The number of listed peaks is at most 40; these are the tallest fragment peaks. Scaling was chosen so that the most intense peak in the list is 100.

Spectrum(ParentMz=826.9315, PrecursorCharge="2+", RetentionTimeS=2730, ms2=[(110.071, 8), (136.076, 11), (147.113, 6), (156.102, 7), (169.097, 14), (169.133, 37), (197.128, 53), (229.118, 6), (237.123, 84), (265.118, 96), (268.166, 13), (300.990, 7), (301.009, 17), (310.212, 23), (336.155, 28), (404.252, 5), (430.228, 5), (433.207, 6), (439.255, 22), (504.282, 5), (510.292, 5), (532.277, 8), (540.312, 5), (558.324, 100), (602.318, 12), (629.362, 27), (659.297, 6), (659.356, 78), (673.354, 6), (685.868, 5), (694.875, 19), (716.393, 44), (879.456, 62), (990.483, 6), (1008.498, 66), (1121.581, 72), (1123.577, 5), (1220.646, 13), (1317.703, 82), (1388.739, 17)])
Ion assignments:
  147.113 y1 +K
  404.252 y3 +GK[Lactyl]
  558.324 y5 +PG
  629.362 y6 +A
  716.393 y7 +S
  879.456 y8 +Y
  1008.498 y9 +E
  1121.581 y10 +L
  1220.646 y11 +V
  1317.703 y12 +P
  659.356 y12++
  1388.739 y13 +A
  694.875 y13++
  265.118 b2 +TY
  336.155 b3 +A
  433.207 b4 +P
  532.277 b5 +V
  990.483 y9-H2O
  602.318 y11-NH3++
  685.868 y13-H2O++
  237.123 a2
  504.282 a5
  169.097 internal AP
  169.133 internal PV-CO
  197.128 internal PV
  268.166 internal APV
  310.212 internal PVL
  439.255 internal PVLE
  136.076 imm Y
What it could be:
1. TYAPVLEYSAPGGK[Lactyl]K (confidence 0.90)
Mods: lactylation on K14
Elemental formula: C76H117N17O24
Calculated mass: 1651.8457 Da
Matched intensity: 93%
Precursor neutral mass: 1651.848 Da
Residues the ladder does not order: T1-Y2, P11-G12, G13-K14

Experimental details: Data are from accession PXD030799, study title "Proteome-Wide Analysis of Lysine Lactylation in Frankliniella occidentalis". Sample from Frankliniella sp. BIOUG14947-G11. Experimental condition: material: whole insect; extract: anti-lactyllysine immunoaffinity enrichment. The peptides come from proteins digested with trypsin. Tandem mass spectra were obtained on Q Exactive HF by means of HCD fragmentation.